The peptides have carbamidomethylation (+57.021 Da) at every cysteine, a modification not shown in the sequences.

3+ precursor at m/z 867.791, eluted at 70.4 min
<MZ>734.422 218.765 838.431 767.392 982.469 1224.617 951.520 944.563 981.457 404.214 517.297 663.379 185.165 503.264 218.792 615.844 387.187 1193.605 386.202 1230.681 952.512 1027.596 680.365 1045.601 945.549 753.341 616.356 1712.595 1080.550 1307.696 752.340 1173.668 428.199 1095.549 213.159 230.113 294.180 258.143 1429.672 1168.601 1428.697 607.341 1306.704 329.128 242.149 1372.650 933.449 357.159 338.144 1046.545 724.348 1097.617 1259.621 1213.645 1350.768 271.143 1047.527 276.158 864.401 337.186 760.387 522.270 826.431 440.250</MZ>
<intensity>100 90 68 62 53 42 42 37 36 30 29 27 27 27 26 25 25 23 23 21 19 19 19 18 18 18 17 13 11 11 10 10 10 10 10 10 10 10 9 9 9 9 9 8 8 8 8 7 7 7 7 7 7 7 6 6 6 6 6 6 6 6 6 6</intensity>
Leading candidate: VIIAHEAPLTQGFGSELASYIQEK, 0.99
Modifications: none; Calculated monoisotopic mass: 2600.3486 Da; Neutral mass: 2600.351 Da; Stretches of unproven order: V1-I2, I3-E6, P8-L9, G14-S15, E23-K24
Peak annotations:
- a2, 185.17
- b2, 213.16
- int(TQ), 230.11
- int(IQ), 242.15
- y2-H2O, 258.14
- y2, 276.16
- int(AHE), 338.14
- y3-H2O, 386.20
- y3-NH3, 387.19
- y3, 404.21
- int(PLTQ), 440.25
- y4, 517.30
- b12-NH3(2+), 607.34
- b12(2+), 615.84
- b6, 663.38
- y5, 680.37
- b7, 734.42
- y6, 767.39
- y7, 838.43
- b9, 944.56
- y8, 951.52
- b19-H2O(2+), 952.51
- b10-H2O, 1027.60
- b10, 1045.60
- y9, 1080.55
- b11, 1173.67
- b12-NH3, 1213.65
- y11, 1224.62
- b12, 1230.68
- y13, 1428.70
Probable co-eluting peptide: APCVIFIDEIDSVGAK [z=2] - b3 329.13, b4 428.20, y9 933.45, y11 1193.61

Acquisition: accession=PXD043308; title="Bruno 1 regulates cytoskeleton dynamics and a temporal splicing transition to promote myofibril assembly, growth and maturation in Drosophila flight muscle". Organism of origin: Drosophila melanogaster. Conditions of this sample: material: flight muscle. Digestion protease: trypsin. Setup: Q Exactive HF, HCD.